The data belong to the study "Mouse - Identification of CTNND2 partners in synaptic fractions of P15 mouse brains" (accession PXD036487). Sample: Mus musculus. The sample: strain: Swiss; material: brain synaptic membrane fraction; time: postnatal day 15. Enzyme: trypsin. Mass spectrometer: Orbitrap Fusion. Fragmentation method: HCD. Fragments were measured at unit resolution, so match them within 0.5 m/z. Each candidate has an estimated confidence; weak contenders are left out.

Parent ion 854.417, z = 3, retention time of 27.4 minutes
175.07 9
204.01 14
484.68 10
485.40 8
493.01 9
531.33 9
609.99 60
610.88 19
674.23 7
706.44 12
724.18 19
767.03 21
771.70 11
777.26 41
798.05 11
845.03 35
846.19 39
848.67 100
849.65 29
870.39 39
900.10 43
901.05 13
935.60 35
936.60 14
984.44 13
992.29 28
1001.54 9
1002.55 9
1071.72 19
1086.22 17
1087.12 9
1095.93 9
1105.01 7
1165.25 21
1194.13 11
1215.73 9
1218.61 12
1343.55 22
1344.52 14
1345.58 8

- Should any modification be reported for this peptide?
  No, none.

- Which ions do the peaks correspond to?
  * 175.07 = y1
* 493.01 = y9 2+ or y14 3+
* 531.33 = y5
* 609.99 = y11 2+
* 674.23 = b7-H2O
* 767.03 = y15 2+
* 777.26 = y23 3+
* 846.19 = b17 2+
* 848.67 = precursor-H2O 3+
* 870.39 = y8
* 900.10 = y17 2+
* 935.60 = y18 2+
* 984.44 = y9
* 992.29 = y19 2+
* 1086.22 = y21 2+
* 1165.25 = y23 2+
* 1194.13 = b24 2+
* 1215.73 = y24 2+
* 1218.61 = y11
* 1343.55 = b14
* 1344.52 = b14 isotope

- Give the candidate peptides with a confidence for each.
    MTGTGMLAHEGSAVPHNPNKPSATR: 99%

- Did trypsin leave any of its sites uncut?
  No, none.

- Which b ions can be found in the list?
  b14, b17 and b24.

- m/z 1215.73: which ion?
  m/z 1215.73 corresponds to y24 2+, i.e. the last 24 residues (TGTGMLAHEGSAVPHNPNKPSATR), charge 2+.